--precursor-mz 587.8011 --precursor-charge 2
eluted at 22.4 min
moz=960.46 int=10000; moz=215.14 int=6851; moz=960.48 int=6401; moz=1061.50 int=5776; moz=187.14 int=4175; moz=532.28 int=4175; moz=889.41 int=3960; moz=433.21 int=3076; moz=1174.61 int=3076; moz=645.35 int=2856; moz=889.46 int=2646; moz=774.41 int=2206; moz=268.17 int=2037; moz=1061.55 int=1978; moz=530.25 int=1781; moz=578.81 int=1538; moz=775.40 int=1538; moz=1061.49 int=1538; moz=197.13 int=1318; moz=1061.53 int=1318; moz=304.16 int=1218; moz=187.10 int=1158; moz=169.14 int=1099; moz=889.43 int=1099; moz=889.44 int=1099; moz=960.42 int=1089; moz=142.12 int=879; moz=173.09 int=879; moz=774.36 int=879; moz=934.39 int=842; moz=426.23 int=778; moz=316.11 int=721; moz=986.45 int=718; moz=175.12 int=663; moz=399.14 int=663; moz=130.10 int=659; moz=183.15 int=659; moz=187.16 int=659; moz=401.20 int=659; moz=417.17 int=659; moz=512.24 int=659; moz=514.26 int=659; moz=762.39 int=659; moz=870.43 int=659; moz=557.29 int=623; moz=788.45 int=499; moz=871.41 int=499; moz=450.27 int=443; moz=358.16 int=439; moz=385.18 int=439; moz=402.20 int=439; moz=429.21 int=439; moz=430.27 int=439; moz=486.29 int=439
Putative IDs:
1) ITADELVEER - 99%
Theoretical neutral mass: 1173.5877 Da; Mass error: -0.1 ppm; Precursor neutral mass: 1173.588 Da
Annotated peaks: 187.14 -> a(2), 197.13 -> b(2)-H2O, 215.14 -> b(2), 268.17 -> b(3)-H2O, 304.16 -> y(2), 316.11 -> int(ADE), 401.20 -> b(4), 433.21 -> y(3), 512.24 -> b(5)-H2O, 514.26 -> y(4)-H2O, 530.25 -> b(5), 532.28 -> y(4), 578.81 -> precursor-H2O 2+, 645.35 -> y(5), 774.41 -> y(6), 871.41 -> y(7)-H2O, 889.43 -> y(7), 960.46 -> y(8), 1061.50 -> y(9)

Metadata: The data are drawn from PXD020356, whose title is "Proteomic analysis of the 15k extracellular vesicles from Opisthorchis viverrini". Source species: Opisthorchis viverrini. Conditions of this sample: material: extracellular vesicles pelleting at 15,000 g (microvesicles); extract: EV cargo (luminal) proteins. Cleaved with trypsin. Data acquired on TripleTOF 6600.